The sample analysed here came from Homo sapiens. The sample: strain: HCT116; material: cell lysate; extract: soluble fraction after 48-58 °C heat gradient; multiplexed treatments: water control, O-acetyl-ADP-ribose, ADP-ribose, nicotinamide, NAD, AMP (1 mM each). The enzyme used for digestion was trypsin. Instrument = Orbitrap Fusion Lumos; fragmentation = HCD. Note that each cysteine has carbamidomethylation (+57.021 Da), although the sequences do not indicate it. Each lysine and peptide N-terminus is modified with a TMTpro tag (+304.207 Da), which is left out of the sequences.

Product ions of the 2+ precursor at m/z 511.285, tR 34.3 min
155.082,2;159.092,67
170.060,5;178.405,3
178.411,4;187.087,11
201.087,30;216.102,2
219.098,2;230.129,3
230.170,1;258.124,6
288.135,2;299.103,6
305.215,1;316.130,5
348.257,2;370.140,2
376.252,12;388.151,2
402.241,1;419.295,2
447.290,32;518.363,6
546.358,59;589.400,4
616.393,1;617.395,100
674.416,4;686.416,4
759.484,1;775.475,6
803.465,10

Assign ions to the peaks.
m/z 219.10: y2 +EA
m/z 376.25: b1 +A
m/z 447.29: b2 +A
m/z 546.36: b3 +V
m/z 617.40: b4 +A
m/z 201.09: y2-H2O
m/z 348.26: a1
m/z 419.30: a2
m/z 518.36: a3
m/z 589.40: a4
m/z 230.13: int. AW-CO
m/z 258.12: int. AW
m/z 288.14: int. WE-CO
m/z 316.13: int. WE
m/z 159.09: Imm-W
m/z 305.22: intact tag

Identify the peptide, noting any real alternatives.
AAVAWEA
ID confidence: fairly high
Alternatives: none close

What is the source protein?
Alcohol dehydrogenase class-3 (ADH5, P11766), residues 10 to 16.